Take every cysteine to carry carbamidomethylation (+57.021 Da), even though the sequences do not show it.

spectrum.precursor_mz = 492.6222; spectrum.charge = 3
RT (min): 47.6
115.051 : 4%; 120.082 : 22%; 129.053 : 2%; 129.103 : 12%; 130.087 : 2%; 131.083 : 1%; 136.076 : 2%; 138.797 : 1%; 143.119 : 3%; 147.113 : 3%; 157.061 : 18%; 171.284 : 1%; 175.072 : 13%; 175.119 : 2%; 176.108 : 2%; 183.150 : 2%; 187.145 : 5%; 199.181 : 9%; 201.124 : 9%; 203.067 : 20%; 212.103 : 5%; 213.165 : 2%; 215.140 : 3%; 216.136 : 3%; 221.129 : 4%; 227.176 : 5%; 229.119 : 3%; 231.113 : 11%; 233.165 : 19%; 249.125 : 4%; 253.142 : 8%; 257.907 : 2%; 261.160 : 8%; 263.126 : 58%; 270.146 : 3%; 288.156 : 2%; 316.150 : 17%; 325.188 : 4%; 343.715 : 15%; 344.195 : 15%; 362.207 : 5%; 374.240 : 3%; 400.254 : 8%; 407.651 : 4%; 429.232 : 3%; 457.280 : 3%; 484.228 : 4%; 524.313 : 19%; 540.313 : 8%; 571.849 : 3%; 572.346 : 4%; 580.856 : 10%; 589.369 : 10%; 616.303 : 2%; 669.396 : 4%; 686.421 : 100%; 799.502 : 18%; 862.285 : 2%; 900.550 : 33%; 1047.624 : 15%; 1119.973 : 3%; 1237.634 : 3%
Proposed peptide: SDILFTLPNLSKK
How sure: high
Also possible: none
Molecular formula: C68H114N16O20; Error: +3.5 ppm; Share of listed intensity explained: 77%; Source protein: Glycoprotein integral membrane protein 1 (GINM1, Q9NU53); Organism: Homo sapiens; Order not shown by the fragments: S1-D2, N9-K12
Matched peaks: y6 686.421, y8 900.550, imm F 120.082, b2 203.067, internal-LF-CO 233.165, y9(2+) 524.313, y7 799.502, b3 316.150, y6(2+) 343.715, y9 1047.624, internal-LFT-H2O 344.195, a2 175.072, y1-H2O 129.103, internal-FT-H2O 231.113, y10(2+) 580.856, y5 589.369, internal-LS 201.124, internal-IL-CO 199.181, internal-LF 261.160, internal-PNLSK 540.313, y7(2+) 400.254, internal-PN 212.103, internal-TL-CO 187.145, internal-LFT 362.207, internal-IL 227.176, internal-FT 249.125, internal-LPN 325.188, y6-NH3 669.396, internal-FT-CO 221.129, y5-NH3 572.346, internal-SK 216.136, y10-H2O(2+) 571.849, internal-DI 229.119, y1 147.113, internal-TL 215.140, b4 429.232, a3 288.156, y1-NH3 130.087

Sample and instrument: Origin (species): Homo sapiens. Fragmentation | HCD.